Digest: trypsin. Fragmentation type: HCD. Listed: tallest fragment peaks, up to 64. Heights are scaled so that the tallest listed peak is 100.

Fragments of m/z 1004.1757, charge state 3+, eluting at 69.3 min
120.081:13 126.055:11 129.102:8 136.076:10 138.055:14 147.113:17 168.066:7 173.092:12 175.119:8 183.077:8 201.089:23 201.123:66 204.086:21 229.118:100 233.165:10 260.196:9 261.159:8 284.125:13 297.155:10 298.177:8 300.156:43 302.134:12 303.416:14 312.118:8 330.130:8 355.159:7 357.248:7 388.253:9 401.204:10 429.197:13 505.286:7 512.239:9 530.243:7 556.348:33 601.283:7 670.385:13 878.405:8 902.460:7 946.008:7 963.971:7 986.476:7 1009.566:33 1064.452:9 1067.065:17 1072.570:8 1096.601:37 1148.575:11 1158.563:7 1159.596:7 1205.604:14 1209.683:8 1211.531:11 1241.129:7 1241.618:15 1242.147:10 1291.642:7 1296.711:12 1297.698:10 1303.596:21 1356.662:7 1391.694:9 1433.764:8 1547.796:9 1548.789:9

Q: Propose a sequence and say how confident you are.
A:
#1 VEAETANYNQMVINHSISPLENPAQIK [99%]

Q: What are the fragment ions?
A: 129.10 -> y1-H2O, 136.08 -> imm(Y), 147.11 -> y1, 173.09 -> int(TA), 183.08 -> int(EA-H2O), 201.09 -> int(EA), 201.12 -> a2, 229.12 -> b2, 260.20 -> y2, 284.13 -> int(AET-H2O), 297.16 -> int(PAQ), 298.18 -> int(ISP), 300.16 -> b3, 302.13 -> int(AET), 312.12 -> int(EAE-H2O), 330.13 -> int(EAE), 388.25 -> y3, 401.20 -> a4, 429.20 -> b4, 505.29 -> y9^2, 512.24 -> b5-H2O, 530.24 -> b5, 556.35 -> y5, 601.28 -> b6, 670.39 -> y6, 946.01 -> y17^2, 1009.57 -> y9, 1067.07 -> y19^2, 1096.60 -> y10, 1148.58 -> y20^2, 1205.60 -> y21^2, 1209.68 -> y11, 1241.13 -> y22^2, 1291.64 -> y23^2, 1296.71 -> y12, 1303.60 -> b24-NH3^2, 1391.69 -> y25^2, 1433.76 -> y13, 1547.80 -> y14, 1548.79 -> y14 iso1

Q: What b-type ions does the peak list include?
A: b2, b3, b4, b5 and b6.